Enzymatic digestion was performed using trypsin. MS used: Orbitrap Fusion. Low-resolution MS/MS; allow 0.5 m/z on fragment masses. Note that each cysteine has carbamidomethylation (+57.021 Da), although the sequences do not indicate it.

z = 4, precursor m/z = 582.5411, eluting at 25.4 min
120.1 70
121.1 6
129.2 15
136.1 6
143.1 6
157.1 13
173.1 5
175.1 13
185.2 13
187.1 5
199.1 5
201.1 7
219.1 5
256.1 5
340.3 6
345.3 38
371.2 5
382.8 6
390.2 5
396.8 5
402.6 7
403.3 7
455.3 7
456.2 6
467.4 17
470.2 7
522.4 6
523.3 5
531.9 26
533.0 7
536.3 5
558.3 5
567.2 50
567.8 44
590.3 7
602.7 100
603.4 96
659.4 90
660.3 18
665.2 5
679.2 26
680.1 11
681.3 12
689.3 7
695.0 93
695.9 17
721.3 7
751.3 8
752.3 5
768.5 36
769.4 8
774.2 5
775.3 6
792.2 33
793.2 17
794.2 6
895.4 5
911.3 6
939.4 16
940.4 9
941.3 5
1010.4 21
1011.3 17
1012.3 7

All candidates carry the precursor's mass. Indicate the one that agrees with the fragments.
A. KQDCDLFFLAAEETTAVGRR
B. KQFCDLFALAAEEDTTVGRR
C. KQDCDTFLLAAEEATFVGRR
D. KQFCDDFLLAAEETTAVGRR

B fits best. The matched b and y ions number 8 for A, 19 for B, 10 for C and 9 for D.

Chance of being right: 99%
Fragment annotation: y1 175.1; y6 689.3; y6²⁺ 345.3; y8²⁺ 467.4; y9²⁺ 531.9; y10²⁺ 567.2; y11²⁺ 602.7; y12²⁺ 659.4; y13²⁺ 695.0; y14²⁺ 768.5; b2²⁺ 129.2; b5 679.2; b6 792.2; b7 939.4; b8 1010.4; y3-NH3 371.2; b6-H2O 774.2; b6-NH3 775.3; a7 911.3; y1-H2O or y2-H2O²⁺ 157.1; imm. F 120.1; b5 13C 680.1; b6 13C 793.2; b7 13C 940.4; b8 13C 1011.3